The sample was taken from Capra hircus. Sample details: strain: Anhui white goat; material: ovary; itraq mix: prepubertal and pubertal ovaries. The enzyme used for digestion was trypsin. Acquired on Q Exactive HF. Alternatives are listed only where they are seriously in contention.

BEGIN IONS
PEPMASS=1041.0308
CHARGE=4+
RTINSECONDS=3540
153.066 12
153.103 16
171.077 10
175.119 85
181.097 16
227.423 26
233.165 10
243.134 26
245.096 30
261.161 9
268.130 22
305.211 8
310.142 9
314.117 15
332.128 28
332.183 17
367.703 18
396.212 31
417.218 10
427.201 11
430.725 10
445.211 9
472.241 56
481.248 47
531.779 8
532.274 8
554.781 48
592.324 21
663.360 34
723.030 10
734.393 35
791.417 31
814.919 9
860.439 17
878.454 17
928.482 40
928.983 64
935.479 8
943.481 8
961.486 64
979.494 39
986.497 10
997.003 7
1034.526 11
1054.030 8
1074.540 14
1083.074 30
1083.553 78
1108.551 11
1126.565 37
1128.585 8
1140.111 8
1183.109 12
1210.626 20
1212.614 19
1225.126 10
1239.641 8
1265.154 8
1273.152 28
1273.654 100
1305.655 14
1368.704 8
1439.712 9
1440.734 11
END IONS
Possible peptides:
1. (itraq8)-GTEAAGSTFLEAIPM(ox)SLPPDVEFNRPFLC(pam)ILYDR	very low, 20%
2. (itraq8)-GTEAAGSTFLEAIP(ox)MSLPPDVEFNRPFLC(pam)ILYDR	very low, 10%
3. (itraq8)-GTEAAGSTFLEAIPMSLP(ox)PDVEFNRPFLC(pam)ILYDR	very low, 5%
These differ only in where the modification sits.
Annotation, assuming the first: y1 175.119, intact tag 305.211, PPD internal 310.142, PM(ox)S-H2O internal 314.117, PM(ox)S internal 332.128, IPM(ox)S internal 445.211, b3 592.324, b4 663.360, b5 734.393, b6 791.417, b7-H2O 860.439, b7 878.454, y14^2+ 928.482, y14^2+ iso1 928.983, b8-H2O 961.486, b8 979.494, y16^2+ 1034.526, y17-NH3^2+ 1074.540, b9-H2O 1108.551, b9 1126.565, y19^2+ 1183.109, y9 1210.626, b10 1239.641, b11 1368.704, b12 1439.712